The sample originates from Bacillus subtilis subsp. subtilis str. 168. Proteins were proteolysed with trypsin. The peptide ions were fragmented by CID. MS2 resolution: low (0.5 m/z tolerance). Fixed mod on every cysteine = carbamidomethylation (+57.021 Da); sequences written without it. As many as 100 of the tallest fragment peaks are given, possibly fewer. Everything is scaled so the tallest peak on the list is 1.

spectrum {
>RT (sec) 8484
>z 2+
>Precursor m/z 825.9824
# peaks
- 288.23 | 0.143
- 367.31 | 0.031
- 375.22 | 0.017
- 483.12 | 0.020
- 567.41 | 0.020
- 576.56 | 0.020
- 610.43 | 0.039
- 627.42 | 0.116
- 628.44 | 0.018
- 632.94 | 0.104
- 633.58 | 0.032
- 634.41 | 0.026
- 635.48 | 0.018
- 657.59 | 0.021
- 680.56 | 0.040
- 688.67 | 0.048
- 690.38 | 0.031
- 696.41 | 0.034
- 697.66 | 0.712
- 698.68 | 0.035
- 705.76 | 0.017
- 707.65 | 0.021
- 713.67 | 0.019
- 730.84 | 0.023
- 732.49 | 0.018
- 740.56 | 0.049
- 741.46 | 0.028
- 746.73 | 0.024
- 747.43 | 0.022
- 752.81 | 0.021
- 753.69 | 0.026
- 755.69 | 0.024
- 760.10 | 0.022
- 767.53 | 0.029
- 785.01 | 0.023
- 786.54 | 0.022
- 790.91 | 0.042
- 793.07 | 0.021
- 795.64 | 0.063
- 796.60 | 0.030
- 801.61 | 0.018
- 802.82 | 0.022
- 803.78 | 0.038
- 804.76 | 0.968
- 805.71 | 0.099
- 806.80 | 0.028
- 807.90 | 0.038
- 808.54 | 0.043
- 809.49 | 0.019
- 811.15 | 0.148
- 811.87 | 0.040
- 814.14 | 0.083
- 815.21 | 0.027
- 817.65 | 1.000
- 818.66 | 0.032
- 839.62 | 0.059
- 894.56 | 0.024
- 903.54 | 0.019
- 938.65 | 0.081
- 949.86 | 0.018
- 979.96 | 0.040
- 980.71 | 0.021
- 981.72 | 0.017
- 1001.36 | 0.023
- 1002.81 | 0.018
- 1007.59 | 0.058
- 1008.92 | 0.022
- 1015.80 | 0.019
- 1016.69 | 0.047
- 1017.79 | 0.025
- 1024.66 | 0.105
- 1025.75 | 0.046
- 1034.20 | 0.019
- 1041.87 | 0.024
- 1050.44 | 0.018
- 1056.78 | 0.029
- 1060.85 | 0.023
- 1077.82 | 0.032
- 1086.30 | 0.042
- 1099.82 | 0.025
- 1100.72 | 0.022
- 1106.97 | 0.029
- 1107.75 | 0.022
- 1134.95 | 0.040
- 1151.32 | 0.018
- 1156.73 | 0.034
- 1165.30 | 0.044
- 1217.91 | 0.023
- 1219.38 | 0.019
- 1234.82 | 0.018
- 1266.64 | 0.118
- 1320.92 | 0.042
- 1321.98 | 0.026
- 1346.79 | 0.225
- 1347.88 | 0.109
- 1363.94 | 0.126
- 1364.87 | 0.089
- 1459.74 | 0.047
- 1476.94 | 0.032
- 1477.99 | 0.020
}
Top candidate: [+43.0058]-VDELGRVVIPIELR (probable)
Modifications: carbamylation on the N-terminus; Molecular formula: C73H127N21O22; Precursor error: +2.3 ppm; Intensity explained: 34%; Bonds covered: 9 of 13; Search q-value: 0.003; Source protein: Transition state regulatory protein AbrB (abrB, P08874); Location: 12-25; Observed mass: 1649.950 Da; Order not shown by the fragments: V1-D2, L4-R6, P10-I11
Peak assignments: y12^2+ = 697.66; b12-NH3 = 1346.79; y2 = 288.23; b12 = 1363.94; y5 = 627.42; b12-NH3 iso1 = 1347.88; b9 = 1024.66; y11^2+ = 632.94; b12 iso1 = 1364.87; y8 = 938.65; y7 = 839.62; b9-NH3 = 1007.59; y6 = 740.56; b9 iso1 = 1025.75; y5-NH3 = 610.43; b6-NH3 = 696.41; b13 = 1476.94; y9-NH3 = 1077.82; y6 iso1 = 741.46; b8-NH3 = 894.56; b13 iso1 = 1477.99; y5 iso1 = 628.44; b11 = 1234.82